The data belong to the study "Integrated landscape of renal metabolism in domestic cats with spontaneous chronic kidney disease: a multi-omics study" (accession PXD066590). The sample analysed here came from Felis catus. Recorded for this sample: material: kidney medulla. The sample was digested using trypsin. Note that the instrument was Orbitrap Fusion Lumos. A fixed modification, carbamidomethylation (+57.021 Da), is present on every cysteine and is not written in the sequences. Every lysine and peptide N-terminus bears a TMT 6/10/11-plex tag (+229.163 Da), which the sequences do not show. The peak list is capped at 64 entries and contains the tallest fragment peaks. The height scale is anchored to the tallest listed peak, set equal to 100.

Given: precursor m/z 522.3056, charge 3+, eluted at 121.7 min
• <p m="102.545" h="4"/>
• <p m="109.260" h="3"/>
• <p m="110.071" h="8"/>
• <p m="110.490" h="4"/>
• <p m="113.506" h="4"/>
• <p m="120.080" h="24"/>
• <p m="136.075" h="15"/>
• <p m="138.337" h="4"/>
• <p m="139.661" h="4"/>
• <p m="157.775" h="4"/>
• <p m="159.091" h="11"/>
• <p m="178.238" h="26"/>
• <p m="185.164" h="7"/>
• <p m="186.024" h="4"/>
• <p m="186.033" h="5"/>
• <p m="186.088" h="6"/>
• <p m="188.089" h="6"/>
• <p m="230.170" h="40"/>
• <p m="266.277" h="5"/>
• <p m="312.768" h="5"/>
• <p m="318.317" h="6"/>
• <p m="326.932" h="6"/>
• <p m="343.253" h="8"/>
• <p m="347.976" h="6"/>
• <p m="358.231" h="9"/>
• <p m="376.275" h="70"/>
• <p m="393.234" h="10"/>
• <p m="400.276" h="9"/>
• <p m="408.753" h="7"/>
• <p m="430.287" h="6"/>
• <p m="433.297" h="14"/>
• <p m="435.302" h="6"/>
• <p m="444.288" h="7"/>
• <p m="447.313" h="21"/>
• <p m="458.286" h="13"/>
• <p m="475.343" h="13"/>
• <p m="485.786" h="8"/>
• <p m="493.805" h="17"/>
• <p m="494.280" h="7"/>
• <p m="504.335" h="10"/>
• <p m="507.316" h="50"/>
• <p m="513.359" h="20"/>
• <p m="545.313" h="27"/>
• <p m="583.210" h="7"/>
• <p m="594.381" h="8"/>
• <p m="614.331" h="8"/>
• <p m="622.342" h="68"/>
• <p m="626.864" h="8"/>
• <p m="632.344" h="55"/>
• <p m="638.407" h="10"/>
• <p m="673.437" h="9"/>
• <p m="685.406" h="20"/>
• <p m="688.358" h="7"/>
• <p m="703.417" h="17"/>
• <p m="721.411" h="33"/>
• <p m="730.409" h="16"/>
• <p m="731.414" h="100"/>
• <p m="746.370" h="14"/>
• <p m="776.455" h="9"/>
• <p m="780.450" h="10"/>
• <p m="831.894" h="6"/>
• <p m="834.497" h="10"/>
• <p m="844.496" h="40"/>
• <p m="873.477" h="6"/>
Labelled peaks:
376.275: y1 +K
507.316: y2 +M
622.342: y3 +D
721.411: y4 +V
834.497: y5 +L
343.253: b1 +I
430.287: b2 +S
545.313: b3 +D
632.344: b4 +S
731.414: b5 +V
844.496: b6 +L
614.331: b4-H2O
703.417: a5
230.170: whole tag
Proposed peptide: ISDSVLVDMK
Posterior probability: 0.99
Mods: only the fixed ones
Chemical formula: C63[13C]8H123N13[15N]2O21S
Explained intensity: 53%
Cleavages seen: 9 of 9
Measured neutral mass: 1563.895 Da